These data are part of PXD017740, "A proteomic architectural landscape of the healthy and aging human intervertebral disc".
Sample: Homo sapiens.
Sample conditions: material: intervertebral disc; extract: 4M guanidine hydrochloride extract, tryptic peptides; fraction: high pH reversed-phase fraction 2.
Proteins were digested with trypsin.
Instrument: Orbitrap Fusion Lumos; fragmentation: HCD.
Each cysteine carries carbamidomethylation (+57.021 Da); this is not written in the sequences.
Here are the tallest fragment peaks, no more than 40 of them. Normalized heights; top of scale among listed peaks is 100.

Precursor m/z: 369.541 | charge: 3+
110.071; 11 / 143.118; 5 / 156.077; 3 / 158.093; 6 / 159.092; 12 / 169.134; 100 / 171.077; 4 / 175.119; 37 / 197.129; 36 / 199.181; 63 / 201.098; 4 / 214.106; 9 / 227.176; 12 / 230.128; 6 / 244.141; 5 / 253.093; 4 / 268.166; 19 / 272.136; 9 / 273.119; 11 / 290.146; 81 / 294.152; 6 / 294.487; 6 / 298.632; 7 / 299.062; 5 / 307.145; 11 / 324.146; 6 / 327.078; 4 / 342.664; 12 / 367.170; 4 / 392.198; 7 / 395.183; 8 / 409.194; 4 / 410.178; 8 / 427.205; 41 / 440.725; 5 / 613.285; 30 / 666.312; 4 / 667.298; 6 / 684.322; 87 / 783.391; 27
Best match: ILPVAWHN[Deamidated]R, 0.90
Modifications: deamidation on N8
Elemental formula: C52H79N15O12
Theoretical neutral mass: 1105.6033 Da
Bond coverage: 7 of 8
Organism: Homo sapiens
Observed mass: 1105.601 Da
Assigned peaks:
- immonium H, 110.07
- y1-NH3, 158.09
- immonium W, 159.09
- internal PV-CO, 169.13
- y1, 175.12
- internal PV, 197.13
- a2, 199.18
- y3 2+, 214.11
- b2, 227.18
- internal HN[Deamidated], 253.09
- internal PVA, 268.17
- y2-H2O, 272.14
- y2-NH3, 273.12
- y2, 290.15
- y7 3+, 294.15
- y7 3+ isotope, 294.49
- y4-NH3 2+, 298.63
- y4 2+, 307.15
- internal WH, 324.15
- y5 2+, 342.66
- y6 2+, 392.20
- internal AWH, 395.18
- y3-H2O, 409.19
- y3-NH3, 410.18
- y3, 427.21
- y7 2+, 440.73
- y4, 613.29
- y5-NH3, 667.30
- y5, 684.32
- y6, 783.39